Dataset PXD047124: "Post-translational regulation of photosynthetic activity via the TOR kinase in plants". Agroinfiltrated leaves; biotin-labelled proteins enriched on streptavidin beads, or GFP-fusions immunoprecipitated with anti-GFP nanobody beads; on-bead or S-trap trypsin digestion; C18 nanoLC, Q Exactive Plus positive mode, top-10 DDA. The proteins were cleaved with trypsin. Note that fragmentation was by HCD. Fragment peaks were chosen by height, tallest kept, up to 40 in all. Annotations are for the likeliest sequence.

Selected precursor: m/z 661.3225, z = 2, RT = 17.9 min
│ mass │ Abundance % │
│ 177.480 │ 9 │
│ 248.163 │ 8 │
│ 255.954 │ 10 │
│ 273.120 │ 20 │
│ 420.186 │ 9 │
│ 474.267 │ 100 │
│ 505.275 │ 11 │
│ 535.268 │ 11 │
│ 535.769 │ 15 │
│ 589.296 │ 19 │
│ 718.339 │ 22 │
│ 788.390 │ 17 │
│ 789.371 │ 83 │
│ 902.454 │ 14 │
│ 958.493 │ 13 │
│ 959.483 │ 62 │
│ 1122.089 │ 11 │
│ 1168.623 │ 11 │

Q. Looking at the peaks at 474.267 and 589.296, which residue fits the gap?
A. Here the gap is 115.029, a match for aspartate (D) with its residue mass of 115.027.

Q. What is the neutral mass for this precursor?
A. The expression (m/z − 1.00728) × 2 evaluates to 1320.630 Da.

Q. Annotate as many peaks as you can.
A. y4 = 474.267 | y5 = 589.296 | y6 = 718.339 | y7 = 789.371 | y8 = 902.454 | y9 = 959.483 | b4 = 420.186 | y10-H2O++ = 535.268 | y10-NH3++ = 535.769 | int. SQG = 273.120

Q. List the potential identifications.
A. FSQGLAQ[Deamidated]DPTTR
Confidence in the match: secure

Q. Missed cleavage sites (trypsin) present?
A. None were missed.

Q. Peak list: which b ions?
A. b4.

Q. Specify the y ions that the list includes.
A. y4, y5, y6, y7, y8 and y9.